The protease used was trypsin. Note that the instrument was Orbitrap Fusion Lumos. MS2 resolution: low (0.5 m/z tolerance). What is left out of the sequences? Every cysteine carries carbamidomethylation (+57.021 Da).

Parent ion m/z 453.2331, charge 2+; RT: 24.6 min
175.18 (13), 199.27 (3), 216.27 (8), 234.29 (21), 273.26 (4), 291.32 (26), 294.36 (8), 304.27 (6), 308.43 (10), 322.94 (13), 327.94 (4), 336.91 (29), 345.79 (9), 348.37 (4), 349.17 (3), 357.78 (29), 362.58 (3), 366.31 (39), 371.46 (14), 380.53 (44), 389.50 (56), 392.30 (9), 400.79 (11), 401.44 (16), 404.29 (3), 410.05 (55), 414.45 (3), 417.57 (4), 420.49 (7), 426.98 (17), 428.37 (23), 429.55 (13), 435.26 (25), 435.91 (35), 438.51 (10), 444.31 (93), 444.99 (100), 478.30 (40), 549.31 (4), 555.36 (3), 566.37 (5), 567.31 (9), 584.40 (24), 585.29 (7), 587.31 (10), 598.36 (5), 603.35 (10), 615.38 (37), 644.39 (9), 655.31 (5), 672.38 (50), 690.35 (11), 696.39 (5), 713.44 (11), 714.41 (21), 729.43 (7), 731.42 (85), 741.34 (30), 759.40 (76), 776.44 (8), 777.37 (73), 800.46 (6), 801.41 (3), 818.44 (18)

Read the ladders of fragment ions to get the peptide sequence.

The precursor has m/z 453.2331 and charge 2+, which gives a neutral mass of 904.452 Da.

With water plus a proton (19.018) as the starting point, the y ladder from the C-terminus reads:
y2 234.29: +215.27 = a gap that could be K/Q + S, or N + T
y3 291.32: +57.03 = G
y4 428.37: +137.05 = H
y5 584.40: +156.03 = R
y6 731.42: +147.02 = F
y7 818.44: +87.02 = S
From the final y ion to the whole peptide (MH+): 87.02 = S

b ions: N-terminus first, starting mass one proton (1.007):
b2 175.18: +174.17 = tentatively S + S
b4 478.30: +303.12 = a gap that could be F + R, or M(+15.99) + R
b5 615.38: +137.08 = H
b6 672.38: +57.00 = G
b7 759.40: +87.02 = S
Step from the last b ion to MH+ less water: 128.05 = K/Q

So the match is SSFRHGSK, and its mass works out to 904.452 Da. The steps do not tell K from Q, so the letters chosen there are not shown by the ladders.

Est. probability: 0.99
Fragment matches: y2 234.29, y3 291.32, y4 428.37, y5 584.40, y6 731.42, y6^2 366.31, y7 818.44, y7^2 410.05, b2 175.18, b4 478.30, b5 615.38, b5^2 308.43, b6 672.38, b6^2 336.91, b7 759.40, y2-18 216.27, y3-18 273.26, y5-18 566.37, y5-17 567.31, y6-18 713.44, y6-17 714.41, y7-18 800.46, b3-18 304.27, b5-17 598.36, b6-17 655.31, a6 644.39, precursor-18^2 444.31, y5 iso1 585.29